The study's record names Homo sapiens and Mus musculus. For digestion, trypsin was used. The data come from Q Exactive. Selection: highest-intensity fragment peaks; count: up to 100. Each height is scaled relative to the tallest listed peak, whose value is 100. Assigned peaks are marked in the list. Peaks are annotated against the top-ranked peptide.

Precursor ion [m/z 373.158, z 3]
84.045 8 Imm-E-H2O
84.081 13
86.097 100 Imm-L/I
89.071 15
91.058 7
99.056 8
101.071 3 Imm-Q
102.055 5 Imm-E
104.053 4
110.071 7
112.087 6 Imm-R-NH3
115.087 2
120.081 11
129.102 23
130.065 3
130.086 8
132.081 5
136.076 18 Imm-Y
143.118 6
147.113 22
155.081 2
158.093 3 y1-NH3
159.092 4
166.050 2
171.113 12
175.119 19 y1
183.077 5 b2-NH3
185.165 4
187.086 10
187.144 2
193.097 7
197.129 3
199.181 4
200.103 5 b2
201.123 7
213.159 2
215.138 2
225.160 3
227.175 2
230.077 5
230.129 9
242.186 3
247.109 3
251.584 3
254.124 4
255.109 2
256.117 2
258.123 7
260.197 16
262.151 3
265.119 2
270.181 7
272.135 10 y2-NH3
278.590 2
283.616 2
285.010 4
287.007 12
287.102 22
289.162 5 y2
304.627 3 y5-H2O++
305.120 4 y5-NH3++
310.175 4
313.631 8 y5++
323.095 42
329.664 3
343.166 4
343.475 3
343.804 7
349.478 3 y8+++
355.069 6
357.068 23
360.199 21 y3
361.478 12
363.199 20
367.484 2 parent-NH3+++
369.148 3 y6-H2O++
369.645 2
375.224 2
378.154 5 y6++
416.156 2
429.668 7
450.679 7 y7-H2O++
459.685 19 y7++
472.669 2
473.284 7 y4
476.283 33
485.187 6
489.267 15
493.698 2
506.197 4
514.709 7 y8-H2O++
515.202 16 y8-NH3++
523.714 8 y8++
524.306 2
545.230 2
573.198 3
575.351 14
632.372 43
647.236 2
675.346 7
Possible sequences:
* AQYEDIANR with a calcium ion in place of two protons (+37.947 Da); the site is not settled: 0.90